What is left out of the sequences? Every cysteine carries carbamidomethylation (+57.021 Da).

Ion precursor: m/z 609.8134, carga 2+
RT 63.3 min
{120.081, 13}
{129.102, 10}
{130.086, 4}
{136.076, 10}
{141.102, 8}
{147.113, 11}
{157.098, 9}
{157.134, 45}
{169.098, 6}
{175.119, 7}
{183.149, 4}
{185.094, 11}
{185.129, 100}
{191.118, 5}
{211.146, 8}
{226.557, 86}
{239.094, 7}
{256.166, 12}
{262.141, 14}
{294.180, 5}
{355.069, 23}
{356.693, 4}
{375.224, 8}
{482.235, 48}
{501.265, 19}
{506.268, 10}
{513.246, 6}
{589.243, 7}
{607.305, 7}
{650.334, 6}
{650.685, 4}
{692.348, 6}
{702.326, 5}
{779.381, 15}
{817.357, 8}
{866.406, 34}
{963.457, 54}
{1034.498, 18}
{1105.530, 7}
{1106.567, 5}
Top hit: LAAPSAWM[+15.9949]LDK
Chance of being right: 98%
Modifications: oxidation on M8
Matched intensity: 64%
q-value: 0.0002
Protein: 40S ribosomal protein S4 (DAEQUDRAFT_751742, A0A165NTI6)
Position in protein: 43-53
Observed mass: 1217.612 Da
Assigned peaks: 185.13 b_2; 963.46 y_8; 482.24 y_8 2+; 157.13 a_2; 866.41 y_7; 1034.50 y_9; 779.38 y_6; 262.14 y_2; 256.17 b_3; 147.11 y_1; 185.09 PS internal; 129.10 y_1-H2O; 157.10 PS-CO internal; 375.22 y_3; 141.10 AP-CO internal; 1105.53 y_10; 589.24 PSAWM[+15.9949] internal; 169.10 AP internal; 702.33 PSAWM[+15.9949]L internal; 130.09 y_1-NH3

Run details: The sample derives from Fomitopsis pinicola. For digestion, trypsin was used. The data come from Orbitrap Exploris 480.